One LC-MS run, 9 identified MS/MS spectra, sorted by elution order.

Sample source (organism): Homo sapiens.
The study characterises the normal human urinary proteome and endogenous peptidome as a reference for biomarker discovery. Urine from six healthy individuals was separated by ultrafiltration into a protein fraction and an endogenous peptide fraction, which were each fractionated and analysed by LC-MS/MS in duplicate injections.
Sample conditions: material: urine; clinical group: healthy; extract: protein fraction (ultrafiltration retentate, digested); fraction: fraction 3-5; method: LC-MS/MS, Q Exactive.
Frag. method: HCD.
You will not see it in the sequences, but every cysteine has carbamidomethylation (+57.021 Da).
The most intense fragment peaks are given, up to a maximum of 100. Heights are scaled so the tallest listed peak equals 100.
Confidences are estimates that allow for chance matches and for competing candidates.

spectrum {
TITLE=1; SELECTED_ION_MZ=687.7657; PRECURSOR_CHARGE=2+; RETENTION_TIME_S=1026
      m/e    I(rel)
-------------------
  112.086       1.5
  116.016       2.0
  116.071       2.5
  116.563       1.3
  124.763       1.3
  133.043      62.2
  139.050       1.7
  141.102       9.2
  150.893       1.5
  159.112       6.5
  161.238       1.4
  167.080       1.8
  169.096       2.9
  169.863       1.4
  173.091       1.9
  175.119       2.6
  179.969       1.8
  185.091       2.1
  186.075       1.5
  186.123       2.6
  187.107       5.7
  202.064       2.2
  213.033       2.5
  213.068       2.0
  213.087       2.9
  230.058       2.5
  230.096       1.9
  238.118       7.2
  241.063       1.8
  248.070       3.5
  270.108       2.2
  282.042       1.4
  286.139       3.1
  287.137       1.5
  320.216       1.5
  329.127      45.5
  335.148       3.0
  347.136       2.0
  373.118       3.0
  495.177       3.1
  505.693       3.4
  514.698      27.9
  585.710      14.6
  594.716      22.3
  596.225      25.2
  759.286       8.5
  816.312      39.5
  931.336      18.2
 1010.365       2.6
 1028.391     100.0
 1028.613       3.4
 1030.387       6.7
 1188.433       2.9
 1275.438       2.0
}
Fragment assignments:
m/z 112.09: immonium R-NH3
m/z 133.04: immonium C(cam)
m/z 159.11: a2
m/z 169.10: b2-H2O
m/z 175.12: y1
m/z 185.09: internal-PD-CO
m/z 187.11: b2
m/z 213.09: internal-PD
m/z 230.06: internal-SC-H2O
m/z 248.07: internal-SC
m/z 270.11: internal-PDG
m/z 329.13: b3-H2O
m/z 335.15: y2
m/z 347.14: b3
m/z 373.12: internal-CPD
m/z 495.18: y3
m/z 505.69: y8-H2O^2
m/z 514.70: y8^2
m/z 585.71: y9-H2O^2
m/z 594.72: y9^2
m/z 596.23: y4
m/z 759.29: y5
m/z 816.31: y6
m/z 931.34: y7
m/z 1010.37: y8-H2O
m/z 1028.39: y8
m/z 1188.43: y9
m/z 1275.44: y10
Assignment: VSCPDGYTCCR
Posterior probability: 99%
Mass error: +0.4 ppm | Protein's organism: Homo sapiens | Order not fixed by the main ion series: none

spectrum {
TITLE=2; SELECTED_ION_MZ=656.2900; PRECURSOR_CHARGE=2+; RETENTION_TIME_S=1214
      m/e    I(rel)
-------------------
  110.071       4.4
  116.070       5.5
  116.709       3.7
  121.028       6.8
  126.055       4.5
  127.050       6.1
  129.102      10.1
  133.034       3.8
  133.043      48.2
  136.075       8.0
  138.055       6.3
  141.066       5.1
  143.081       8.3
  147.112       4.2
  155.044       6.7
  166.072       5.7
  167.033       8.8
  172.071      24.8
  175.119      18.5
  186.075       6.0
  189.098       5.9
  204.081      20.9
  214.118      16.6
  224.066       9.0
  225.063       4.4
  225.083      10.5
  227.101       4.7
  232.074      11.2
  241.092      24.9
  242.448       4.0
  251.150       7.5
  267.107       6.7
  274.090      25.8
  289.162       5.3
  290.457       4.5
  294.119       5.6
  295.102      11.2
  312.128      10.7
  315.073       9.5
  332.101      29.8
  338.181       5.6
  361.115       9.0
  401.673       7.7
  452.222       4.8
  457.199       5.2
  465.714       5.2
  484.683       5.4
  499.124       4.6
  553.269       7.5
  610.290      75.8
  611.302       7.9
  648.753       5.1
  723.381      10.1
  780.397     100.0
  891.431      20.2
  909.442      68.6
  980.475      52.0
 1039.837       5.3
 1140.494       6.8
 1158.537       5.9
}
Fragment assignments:
m/z 133.04: immonium C(cam)
m/z 136.08: immonium Y
m/z 155.04: b2-NH3
m/z 172.07: b2
m/z 175.12: y1
m/z 204.08: internal-CA-CO
m/z 232.07: internal-CA
m/z 315.07: b3-NH3
m/z 332.10: b3
m/z 338.18: y2
m/z 361.12: internal-CAE
m/z 452.22: y3
m/z 553.27: y4
m/z 610.29: y5
m/z 723.38: y6
m/z 780.40: y7
m/z 891.43: y8-H2O
m/z 909.44: y8
m/z 980.48: y9
m/z 1140.49: y10
Assignment: GNCAEGLGTNYR
Posterior probability: 99%
Mass error: -1.4 ppm | Protein's organism: Homo sapiens | Order not fixed by the main ion series: G1-N2

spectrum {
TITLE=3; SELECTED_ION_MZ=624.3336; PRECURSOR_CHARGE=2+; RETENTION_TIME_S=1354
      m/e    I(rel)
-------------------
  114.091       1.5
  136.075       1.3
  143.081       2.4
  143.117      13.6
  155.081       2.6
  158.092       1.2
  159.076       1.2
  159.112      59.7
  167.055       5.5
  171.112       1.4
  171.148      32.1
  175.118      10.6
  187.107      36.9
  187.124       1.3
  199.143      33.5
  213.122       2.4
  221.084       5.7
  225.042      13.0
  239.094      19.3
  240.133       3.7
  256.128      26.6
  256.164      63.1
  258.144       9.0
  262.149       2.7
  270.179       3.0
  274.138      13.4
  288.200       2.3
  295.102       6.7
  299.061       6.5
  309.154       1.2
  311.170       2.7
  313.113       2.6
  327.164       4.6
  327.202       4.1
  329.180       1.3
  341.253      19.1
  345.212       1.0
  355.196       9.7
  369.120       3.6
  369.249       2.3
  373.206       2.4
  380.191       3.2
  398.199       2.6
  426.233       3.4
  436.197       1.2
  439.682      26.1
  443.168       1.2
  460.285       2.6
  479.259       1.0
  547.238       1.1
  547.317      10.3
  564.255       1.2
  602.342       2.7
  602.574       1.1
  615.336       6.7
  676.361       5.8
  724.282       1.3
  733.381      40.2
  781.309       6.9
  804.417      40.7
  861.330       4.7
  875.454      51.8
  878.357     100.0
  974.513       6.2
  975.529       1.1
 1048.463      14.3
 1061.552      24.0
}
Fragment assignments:
m/z 143.08: internal-AA
m/z 143.12: internal-VA-CO
m/z 158.09: y1-NH3
m/z 159.08: internal-SA
m/z 159.11: a2
m/z 171.11: internal-VA
m/z 175.12: y1
m/z 187.11: b2
m/z 240.13: internal-SVA-H2O
m/z 256.13: b3-H2O
m/z 258.14: internal-SVA
m/z 274.14: b3
m/z 288.20: y2
m/z 329.18: internal-SVAA
m/z 345.21: a4
m/z 355.20: b4-H2O
m/z 373.21: b4
m/z 426.23: b5-H2O
m/z 460.29: y4
m/z 547.32: y5
m/z 676.36: y6
m/z 733.38: y7
m/z 804.42: y8
m/z 875.45: y9
m/z 974.51: y10
m/z 1061.55: y11
Assignment: SVSVAAGESATLR
Posterior probability: 99%
Mass error: +0.7 ppm | Protein's organism: Homo sapiens | Order not fixed by the main ion series: S1-V2, A10-T11

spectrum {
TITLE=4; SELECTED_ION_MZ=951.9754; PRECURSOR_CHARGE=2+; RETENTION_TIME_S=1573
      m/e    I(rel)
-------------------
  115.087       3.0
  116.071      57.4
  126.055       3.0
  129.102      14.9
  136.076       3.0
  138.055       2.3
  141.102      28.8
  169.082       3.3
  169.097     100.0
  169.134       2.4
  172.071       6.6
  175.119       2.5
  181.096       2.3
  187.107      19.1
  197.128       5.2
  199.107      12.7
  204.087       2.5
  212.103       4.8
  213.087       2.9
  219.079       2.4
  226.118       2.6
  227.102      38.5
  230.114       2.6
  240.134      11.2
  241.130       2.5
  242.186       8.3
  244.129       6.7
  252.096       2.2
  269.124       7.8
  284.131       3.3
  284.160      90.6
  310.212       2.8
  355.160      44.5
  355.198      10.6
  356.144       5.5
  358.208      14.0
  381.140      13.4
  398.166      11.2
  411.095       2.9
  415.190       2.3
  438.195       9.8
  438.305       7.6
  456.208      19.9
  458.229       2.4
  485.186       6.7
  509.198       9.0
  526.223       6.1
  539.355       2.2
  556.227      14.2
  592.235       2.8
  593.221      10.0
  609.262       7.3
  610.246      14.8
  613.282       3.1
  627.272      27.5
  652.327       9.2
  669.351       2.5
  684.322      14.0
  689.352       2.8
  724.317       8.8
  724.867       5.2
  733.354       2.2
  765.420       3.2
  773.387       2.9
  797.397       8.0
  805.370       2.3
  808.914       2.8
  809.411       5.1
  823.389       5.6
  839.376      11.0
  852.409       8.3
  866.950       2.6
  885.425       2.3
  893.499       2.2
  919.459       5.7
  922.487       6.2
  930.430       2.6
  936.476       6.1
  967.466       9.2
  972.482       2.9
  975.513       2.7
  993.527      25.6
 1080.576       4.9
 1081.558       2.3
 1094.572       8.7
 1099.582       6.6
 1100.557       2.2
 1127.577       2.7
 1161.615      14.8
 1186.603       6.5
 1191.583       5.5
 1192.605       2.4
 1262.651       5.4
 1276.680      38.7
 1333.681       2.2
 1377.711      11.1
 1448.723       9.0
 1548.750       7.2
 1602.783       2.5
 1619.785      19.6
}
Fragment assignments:
m/z 116.07: y1
m/z 169.10: y2-H2O
m/z 169.13: internal-PV-CO
m/z 172.07: b2
m/z 181.10: internal-TP-H2O
m/z 187.11: y2
m/z 197.13: internal-PV
m/z 199.11: internal-TP
m/z 212.10: internal-NP
m/z 227.10: internal-PE
m/z 230.11: internal-QT
m/z 240.13: internal-APA
m/z 241.13: a3
m/z 242.19: internal-LK
m/z 252.10: b3-NH3
m/z 269.12: b3
m/z 284.16: y3
m/z 310.21: internal-PVL
m/z 355.16: internal-PEQ
m/z 355.20: y4
m/z 356.14: internal-PEE
m/z 381.14: b4-NH3
m/z 398.17: b4
m/z 438.31: internal-PVLK
m/z 456.21: internal-PEQT
m/z 485.19: internal-PEEE
m/z 509.20: b5-NH3
m/z 526.22: b5
m/z 556.23: internal-PEEEA
m/z 609.26: b6-H2O
m/z 610.25: b6-NH3
m/z 613.28: y6
m/z 627.27: b6
m/z 652.33: internal-PEQTPV
m/z 724.32: b7
m/z 808.91: y15-H2O^2
m/z 809.41: y15-H2O^2 iso1
m/z 823.39: b8
m/z 839.38: y8
m/z 919.46: b9-NH3
m/z 936.48: b9
m/z 967.47: y9
m/z 1161.62: b11
m/z 1276.68: y12
m/z 1377.71: y13
m/z 1548.75: b14
m/z 1619.79: b15
Assignment: GNPEQTPVLKPEEEAPAP
Posterior probability: 99%
Mass error: -0.4 ppm | Protein's organism: Homo sapiens | Order not fixed by the main ion series: G1-N2

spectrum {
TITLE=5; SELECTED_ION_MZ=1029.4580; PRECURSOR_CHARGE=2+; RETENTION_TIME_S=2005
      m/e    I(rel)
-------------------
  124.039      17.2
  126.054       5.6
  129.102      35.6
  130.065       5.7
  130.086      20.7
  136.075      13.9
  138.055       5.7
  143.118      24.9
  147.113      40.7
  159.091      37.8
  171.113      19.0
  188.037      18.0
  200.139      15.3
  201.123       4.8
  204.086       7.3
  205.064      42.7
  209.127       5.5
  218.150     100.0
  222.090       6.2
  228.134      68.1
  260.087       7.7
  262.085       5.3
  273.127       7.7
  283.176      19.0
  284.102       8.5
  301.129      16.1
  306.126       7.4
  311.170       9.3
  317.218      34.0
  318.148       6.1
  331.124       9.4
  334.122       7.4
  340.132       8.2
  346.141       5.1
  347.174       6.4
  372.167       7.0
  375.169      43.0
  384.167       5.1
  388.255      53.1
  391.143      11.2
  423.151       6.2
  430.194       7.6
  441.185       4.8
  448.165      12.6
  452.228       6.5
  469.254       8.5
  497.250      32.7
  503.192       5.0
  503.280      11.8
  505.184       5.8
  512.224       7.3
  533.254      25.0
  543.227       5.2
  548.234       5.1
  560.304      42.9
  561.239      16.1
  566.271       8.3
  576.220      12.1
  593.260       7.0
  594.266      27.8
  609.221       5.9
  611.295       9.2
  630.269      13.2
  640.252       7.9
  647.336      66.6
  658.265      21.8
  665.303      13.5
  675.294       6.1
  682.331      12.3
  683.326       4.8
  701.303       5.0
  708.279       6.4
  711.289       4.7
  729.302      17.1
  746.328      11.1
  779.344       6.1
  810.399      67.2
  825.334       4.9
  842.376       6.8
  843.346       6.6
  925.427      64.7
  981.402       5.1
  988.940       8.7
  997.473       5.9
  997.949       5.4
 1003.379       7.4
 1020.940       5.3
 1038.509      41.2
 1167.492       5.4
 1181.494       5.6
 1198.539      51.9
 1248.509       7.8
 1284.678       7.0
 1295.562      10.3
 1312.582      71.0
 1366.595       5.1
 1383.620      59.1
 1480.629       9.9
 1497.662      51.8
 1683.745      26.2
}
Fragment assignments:
m/z 129.10: y1-H2O
m/z 130.09: y1-NH3
m/z 136.08: immonium Y
m/z 143.12: a2
m/z 147.11: y1
m/z 159.09: immonium W
m/z 171.11: b2
m/z 200.14: a3
m/z 201.12: y2-NH3
m/z 205.06: internal-GM[+15.9949]
m/z 218.15: y2
m/z 228.13: b3
m/z 260.09: internal-SGD
m/z 301.13: internal-WN
m/z 306.13: internal-M[+15.9949]W-CO
m/z 311.17: b4-CH4SO
m/z 317.22: y3
m/z 318.15: internal-IGM[+15.9949]
m/z 331.12: internal-SGDA
m/z 334.12: internal-M[+15.9949]W
m/z 347.17: a4
m/z 372.17: internal-WNA
m/z 375.17: b4
m/z 388.26: y4
m/z 391.14: internal-GM[+15.9949]W
m/z 423.15: internal-DYSG
m/z 448.17: internal-M[+15.9949]WN
m/z 497.25: b5-CH4SO
m/z 503.19: internal-NCLD
m/z 503.28: y5
m/z 505.18: internal-GM[+15.9949]WN
m/z 560.30: y6
m/z 611.30: b6-CH4SO
m/z 647.34: y7
m/z 658.27: b6-NH3
m/z 675.29: b6
m/z 682.33: b7-CH4SO
m/z 729.30: b7-NH3
m/z 746.33: b7
m/z 810.40: y8
m/z 842.38: y15^2
m/z 843.35: b8-NH3
m/z 925.43: y9
m/z 1003.38: b9-NH3
m/z 1020.94: p-NH3^2
m/z 1038.51: y10
m/z 1198.54: y11
m/z 1248.51: b11
m/z 1295.56: y12-NH3
m/z 1312.58: y12
m/z 1366.60: y13-NH3
m/z 1383.62: y13
m/z 1480.63: y14-NH3
m/z 1497.66: y14
m/z 1683.75: y15
Assignment: GIGM[+15.9949]WNANCLDYSGDAVAK
Posterior probability: 99%
Mass error: +1.5 ppm | Protein's organism: Homo sapiens | Order not fixed by the main ion series: G1-I2

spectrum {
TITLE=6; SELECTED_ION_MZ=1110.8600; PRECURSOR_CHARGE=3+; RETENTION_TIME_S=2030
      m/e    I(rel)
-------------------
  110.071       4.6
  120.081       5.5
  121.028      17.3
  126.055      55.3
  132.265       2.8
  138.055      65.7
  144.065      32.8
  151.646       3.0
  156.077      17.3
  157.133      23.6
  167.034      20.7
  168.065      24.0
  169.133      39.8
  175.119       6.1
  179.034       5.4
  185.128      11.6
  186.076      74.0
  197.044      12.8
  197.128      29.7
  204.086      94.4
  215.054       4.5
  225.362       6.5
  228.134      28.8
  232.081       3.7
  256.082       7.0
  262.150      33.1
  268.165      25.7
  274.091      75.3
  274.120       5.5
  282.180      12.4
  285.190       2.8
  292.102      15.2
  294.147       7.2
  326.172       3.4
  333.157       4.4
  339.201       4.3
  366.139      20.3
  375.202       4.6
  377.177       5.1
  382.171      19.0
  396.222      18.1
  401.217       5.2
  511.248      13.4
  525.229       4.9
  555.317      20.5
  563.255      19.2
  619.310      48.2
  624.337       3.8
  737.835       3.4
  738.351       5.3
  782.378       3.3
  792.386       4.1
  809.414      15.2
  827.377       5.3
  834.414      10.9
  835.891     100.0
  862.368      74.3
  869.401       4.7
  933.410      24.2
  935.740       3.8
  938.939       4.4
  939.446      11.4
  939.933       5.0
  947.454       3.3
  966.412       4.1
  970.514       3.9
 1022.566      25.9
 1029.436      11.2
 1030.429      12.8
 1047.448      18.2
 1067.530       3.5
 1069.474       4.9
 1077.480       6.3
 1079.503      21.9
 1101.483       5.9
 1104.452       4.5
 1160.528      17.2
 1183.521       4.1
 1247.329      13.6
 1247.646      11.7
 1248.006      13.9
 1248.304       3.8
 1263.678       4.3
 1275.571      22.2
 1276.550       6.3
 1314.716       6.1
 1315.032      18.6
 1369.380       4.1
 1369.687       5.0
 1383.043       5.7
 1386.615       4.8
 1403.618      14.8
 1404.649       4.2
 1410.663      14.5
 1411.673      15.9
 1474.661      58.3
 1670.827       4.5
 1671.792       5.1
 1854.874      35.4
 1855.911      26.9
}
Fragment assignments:
m/z 110.07: immonium H
m/z 175.12: y1
m/z 262.15: y2
m/z 268.17: internal-PVA
m/z 282.18: internal-AIP
m/z 377.18: y3
m/z 396.22: internal-PVAQ
m/z 511.25: internal-PVAQD
m/z 563.26: y4
m/z 624.34: internal-PVAQDL
m/z 737.84: y13^2
m/z 827.38: y15-NH3^2
m/z 835.89: y15^2
m/z 862.37: y7
m/z 933.41: y8
m/z 1029.44: y9-H2O
m/z 1030.43: y9-NH3
m/z 1047.45: y9
m/z 1077.48: b20-NH3^2
m/z 1160.53: y10
m/z 1275.57: y11
m/z 1403.62: y12
m/z 1474.66: y13
m/z 1854.87: y17
Assignment: SHMESEELNGAYKAIPVAQDLNAPSDWDSR
Posterior probability: 90%
Mass error: +9.7 ppm | Protein's organism: Homo sapiens | Order not fixed by the main ion series: S1-K13, A14-I15, P16-V17, P24-D26

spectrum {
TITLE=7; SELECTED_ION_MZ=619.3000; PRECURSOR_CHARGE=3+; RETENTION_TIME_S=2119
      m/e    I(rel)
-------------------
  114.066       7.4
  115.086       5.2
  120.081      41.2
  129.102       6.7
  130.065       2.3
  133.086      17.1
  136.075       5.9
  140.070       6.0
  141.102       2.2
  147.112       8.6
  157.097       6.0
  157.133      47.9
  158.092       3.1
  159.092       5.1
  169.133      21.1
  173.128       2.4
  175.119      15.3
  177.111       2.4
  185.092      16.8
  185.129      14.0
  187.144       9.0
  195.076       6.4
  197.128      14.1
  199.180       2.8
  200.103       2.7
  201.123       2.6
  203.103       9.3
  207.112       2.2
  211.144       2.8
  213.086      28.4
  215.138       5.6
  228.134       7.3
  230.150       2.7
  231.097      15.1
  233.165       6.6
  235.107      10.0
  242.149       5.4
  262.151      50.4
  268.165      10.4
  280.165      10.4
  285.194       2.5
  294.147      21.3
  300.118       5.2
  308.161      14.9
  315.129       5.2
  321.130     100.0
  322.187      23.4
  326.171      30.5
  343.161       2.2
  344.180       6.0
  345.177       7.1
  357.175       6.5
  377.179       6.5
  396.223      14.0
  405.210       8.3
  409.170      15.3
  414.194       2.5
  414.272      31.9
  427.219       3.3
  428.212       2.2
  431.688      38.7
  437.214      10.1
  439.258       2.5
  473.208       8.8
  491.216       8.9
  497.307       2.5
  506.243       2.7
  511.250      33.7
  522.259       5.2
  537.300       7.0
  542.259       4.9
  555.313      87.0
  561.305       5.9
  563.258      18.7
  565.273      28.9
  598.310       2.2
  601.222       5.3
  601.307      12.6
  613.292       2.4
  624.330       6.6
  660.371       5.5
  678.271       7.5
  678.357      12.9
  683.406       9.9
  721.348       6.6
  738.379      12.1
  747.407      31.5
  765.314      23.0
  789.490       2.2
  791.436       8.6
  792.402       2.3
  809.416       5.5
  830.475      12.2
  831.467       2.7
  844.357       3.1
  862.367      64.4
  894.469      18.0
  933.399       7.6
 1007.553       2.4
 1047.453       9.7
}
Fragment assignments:
m/z 157.13: a2
m/z 158.09: y1-NH3
m/z 159.09: immonium W
m/z 175.12: y1
m/z 185.13: b2
m/z 262.15: y2
m/z 268.17: internal-PVA
m/z 300.12: internal-PSD
m/z 343.16: internal-DLN
m/z 377.18: y3
m/z 396.22: internal-LNAP
m/z 431.69: y7^2
m/z 563.26: y4
m/z 601.22: internal-PSDWD
m/z 613.29: p-H2O^3
m/z 765.31: y6
m/z 791.44: b8-H2O
m/z 844.36: y7-H2O
m/z 862.37: y7
m/z 933.40: y8
m/z 1047.45: y9
Assignment: AIPVAQ[+0.9840]DLNAPSDWDSR
Posterior probability: 95%
Mass error: +1.8 ppm | Protein's organism: Homo sapiens | Order not fixed by the main ion series: A1-I2, P3-L8, S12-D13

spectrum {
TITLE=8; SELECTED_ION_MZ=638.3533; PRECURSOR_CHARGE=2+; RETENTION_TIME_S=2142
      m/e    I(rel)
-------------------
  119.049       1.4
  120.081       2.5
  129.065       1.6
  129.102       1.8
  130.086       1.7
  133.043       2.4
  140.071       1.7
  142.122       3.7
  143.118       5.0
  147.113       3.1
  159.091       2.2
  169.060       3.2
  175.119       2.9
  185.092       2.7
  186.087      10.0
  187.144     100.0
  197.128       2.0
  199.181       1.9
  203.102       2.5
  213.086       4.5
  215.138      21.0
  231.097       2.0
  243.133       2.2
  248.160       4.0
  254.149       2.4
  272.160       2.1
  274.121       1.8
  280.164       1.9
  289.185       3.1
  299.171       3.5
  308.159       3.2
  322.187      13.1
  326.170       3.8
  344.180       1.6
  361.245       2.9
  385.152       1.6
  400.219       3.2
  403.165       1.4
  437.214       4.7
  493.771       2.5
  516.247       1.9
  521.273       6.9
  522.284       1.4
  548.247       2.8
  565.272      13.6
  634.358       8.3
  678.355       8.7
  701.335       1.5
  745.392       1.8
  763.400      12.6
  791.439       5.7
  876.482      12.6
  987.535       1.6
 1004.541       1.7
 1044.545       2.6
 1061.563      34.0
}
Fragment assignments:
m/z 129.10: y1-H2O
m/z 130.09: y1-NH3
m/z 133.04: immonium C(cam)
m/z 147.11: y1
m/z 186.09: internal-GQ
m/z 187.14: a2
m/z 197.13: b2-H2O
m/z 215.14: b2
m/z 243.13: internal-IE
m/z 248.16: y2
m/z 254.15: b3-H2O
m/z 272.16: b3
m/z 274.12: internal-LC
m/z 299.17: internal-IGQ
m/z 361.25: y3
m/z 385.15: internal-ELC-H2O
m/z 400.22: b4
m/z 403.17: internal-ELC
m/z 493.77: y8-H2O^2
m/z 516.25: internal-IELC
m/z 521.27: y4
m/z 522.28: y9-H2O^2
m/z 634.36: y5
m/z 745.39: y6-H2O
m/z 763.40: y6
m/z 876.48: y7
m/z 1004.54: y8
m/z 1044.55: y9-NH3
m/z 1061.56: y9
Assignment: TIGQIELCLTK
Posterior probability: 99%
Mass error: +1.3 ppm | Protein's organism: Homo sapiens | Order not fixed by the main ion series: T1-I2

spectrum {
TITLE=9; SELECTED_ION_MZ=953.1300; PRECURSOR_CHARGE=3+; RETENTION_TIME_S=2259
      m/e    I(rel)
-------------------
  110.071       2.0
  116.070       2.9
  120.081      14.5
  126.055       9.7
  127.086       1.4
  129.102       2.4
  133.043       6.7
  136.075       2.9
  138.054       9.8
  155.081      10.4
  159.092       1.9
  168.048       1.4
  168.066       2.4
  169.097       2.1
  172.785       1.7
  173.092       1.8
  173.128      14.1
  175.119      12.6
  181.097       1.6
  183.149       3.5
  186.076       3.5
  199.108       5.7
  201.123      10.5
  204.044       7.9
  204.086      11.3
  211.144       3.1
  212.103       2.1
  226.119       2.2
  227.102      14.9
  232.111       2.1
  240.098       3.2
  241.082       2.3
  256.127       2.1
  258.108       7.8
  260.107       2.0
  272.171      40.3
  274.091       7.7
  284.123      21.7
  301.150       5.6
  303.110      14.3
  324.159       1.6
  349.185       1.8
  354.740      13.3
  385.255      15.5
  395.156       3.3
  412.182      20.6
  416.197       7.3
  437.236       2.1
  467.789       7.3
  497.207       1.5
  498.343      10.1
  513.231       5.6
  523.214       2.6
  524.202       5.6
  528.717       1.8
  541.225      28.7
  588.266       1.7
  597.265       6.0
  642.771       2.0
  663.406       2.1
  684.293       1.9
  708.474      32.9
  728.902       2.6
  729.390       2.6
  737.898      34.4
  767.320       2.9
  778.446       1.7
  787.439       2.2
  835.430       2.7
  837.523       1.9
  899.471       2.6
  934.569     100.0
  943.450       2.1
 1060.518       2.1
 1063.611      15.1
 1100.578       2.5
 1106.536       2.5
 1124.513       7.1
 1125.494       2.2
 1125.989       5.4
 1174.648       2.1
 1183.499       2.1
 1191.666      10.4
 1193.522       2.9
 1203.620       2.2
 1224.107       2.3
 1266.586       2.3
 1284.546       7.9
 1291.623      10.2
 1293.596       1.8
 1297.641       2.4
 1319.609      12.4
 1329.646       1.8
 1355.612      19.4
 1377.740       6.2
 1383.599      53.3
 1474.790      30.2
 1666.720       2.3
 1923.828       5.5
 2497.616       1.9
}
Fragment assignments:
m/z 120.08: immonium F
m/z 127.09: internal-PG-CO
m/z 133.04: immonium C(cam)
m/z 155.08: internal-PG
m/z 173.13: a2
m/z 175.12: y1
m/z 183.15: internal-PI-CO
m/z 199.11: internal-EP-CO
m/z 201.12: b2
m/z 211.14: internal-PI
m/z 227.10: internal-EP
m/z 232.11: internal-CV-CO
m/z 240.10: internal-EQ-H2O
m/z 258.11: internal-EQ
m/z 260.11: internal-CV
m/z 272.17: y2
m/z 284.12: internal-PGE
m/z 354.74: y6^2
m/z 385.26: y3
m/z 412.18: internal-PGEQ
m/z 437.24: internal-PEPI
m/z 467.79: y8^2
m/z 498.34: y4
m/z 541.23: internal-PGEQE
m/z 642.77: b11^2
m/z 663.41: internal-PEPILI
m/z 708.47: y6
m/z 728.90: y13-H2O^2
m/z 729.39: y13-NH3^2
m/z 737.90: y13^2
m/z 787.44: y14^2
m/z 837.52: y7
m/z 934.57: y8
m/z 1063.61: y9
m/z 1124.51: b10
m/z 1174.65: y10-NH3
m/z 1191.67: y10
m/z 1284.55: b11
m/z 1293.60: b23^2
m/z 1319.61: b12-CH4SO
m/z 1355.61: a12
m/z 1377.74: y12
m/z 1383.60: b12
m/z 1474.79: y13
m/z 1666.72: b15
m/z 1923.83: b17
Assignment: SIFTM[+15.9949]ADRGECVPGEQEPEPILIPR
Posterior probability: 99%
Mass error: -3.7 ppm | Protein's organism: Homo sapiens | Order not fixed by the main ion series: S1-I2, F3-E10, G14-E15, P20-I21